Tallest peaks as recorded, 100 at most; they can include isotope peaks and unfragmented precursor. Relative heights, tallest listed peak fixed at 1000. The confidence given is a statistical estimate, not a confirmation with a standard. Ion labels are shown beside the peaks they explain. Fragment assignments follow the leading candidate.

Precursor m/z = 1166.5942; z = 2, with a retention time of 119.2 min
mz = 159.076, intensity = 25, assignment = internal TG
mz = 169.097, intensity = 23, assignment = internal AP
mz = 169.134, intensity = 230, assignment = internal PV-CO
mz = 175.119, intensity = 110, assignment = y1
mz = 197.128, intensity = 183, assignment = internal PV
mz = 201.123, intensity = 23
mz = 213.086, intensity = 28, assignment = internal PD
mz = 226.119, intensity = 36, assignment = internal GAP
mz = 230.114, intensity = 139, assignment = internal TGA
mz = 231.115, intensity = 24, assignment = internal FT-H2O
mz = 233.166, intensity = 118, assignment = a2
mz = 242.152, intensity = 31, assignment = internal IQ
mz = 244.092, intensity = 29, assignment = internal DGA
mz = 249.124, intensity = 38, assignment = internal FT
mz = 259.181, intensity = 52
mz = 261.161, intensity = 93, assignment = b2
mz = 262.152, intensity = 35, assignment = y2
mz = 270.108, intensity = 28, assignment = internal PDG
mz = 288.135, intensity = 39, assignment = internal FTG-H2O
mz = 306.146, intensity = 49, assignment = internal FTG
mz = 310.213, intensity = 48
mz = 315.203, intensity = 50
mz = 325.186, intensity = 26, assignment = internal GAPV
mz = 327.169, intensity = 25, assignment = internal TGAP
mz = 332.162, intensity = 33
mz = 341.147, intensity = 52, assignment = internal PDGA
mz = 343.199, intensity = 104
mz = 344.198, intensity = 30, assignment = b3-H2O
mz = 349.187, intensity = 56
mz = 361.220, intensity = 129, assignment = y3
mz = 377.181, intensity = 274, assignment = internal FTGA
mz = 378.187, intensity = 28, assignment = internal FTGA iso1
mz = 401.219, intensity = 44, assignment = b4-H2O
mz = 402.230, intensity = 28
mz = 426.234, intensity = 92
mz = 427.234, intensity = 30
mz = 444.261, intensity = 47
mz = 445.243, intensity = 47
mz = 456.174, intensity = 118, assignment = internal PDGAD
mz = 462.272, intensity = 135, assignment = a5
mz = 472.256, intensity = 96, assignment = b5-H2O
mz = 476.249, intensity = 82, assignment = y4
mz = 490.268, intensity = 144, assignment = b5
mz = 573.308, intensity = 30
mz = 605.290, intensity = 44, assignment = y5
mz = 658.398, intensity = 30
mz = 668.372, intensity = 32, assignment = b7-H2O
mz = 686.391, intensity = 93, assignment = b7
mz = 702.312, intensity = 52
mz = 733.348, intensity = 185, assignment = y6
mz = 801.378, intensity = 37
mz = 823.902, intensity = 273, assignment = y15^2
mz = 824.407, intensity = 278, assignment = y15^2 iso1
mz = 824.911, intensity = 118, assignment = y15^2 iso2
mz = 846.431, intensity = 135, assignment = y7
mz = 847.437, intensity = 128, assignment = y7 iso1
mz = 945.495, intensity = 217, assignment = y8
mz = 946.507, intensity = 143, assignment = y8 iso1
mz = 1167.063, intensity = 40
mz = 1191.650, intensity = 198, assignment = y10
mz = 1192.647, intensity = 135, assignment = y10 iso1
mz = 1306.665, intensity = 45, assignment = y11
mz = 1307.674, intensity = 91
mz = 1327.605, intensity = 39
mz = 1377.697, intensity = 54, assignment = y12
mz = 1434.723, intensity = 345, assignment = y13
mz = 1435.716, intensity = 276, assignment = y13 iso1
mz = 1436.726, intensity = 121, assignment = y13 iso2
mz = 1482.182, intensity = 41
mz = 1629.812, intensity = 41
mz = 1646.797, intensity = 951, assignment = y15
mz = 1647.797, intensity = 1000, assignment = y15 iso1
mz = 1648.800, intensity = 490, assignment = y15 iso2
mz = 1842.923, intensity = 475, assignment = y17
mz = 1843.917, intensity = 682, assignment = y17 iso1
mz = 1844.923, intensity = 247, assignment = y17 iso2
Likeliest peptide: IFTGAPVPDGADFVVIQEDVSR (99%)
Calculated mass: 2331.1747 Da | Precursor mass error: -0.4 ppm | Backbone bonds with an ion: 15 of 21 | Species: Ruegeria pomeroyi | Measured neutral mass: 2331.174 Da

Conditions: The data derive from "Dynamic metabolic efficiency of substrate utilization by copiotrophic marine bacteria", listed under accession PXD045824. Organisms in this study: Alteromonas macleodii and Ruegeria pomeroyi DSS-3. The proteins were cleaved with trypsin. The mass spectrometer used for acquisition was Orbitrap Fusion.